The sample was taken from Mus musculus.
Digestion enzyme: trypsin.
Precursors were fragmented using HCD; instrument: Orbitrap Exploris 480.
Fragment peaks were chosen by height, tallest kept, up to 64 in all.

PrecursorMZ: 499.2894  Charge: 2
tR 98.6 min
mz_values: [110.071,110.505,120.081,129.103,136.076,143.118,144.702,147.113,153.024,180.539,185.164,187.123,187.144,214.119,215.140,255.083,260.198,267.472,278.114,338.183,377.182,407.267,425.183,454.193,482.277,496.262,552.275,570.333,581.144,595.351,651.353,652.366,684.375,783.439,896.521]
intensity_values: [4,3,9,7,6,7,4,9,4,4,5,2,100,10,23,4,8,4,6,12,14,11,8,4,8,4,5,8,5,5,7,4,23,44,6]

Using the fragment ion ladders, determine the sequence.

For the precursor at m/z 499.2894 in charge state 2+, the neutral mass is 996.564 Da.

Start at 19.018 (water plus a proton) and follow the y series from the C-terminus:
y1 147.113: +128.095 = K
y2 260.198: +113.085 = L/I
y3 407.267: +147.069 = F
y4 570.333: +163.066 = Y
y5 684.375: +114.042 = N
y6 783.439: +99.064 = V
y7 896.521: +113.082 = L/I
What remains between the final y ion and the whole peptide (MH+)? 101.05 = T

The assignment is TLVNYFLK, and calculation gives its mass as 996.564 Da. The mass differences alone cannot distinguish L from I.

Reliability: very high
Explained peaks:
immonium F 120.081
y1-H2O 129.103
immonium Y 136.076
y1 147.113
a2 187.144
internal VN 214.119
b2 215.140
y2 260.198
internal NY 278.114
internal VNY 377.182
y3 407.267
internal NYF 425.183
y4 570.333
y5 684.375
y6 783.439
y7 896.521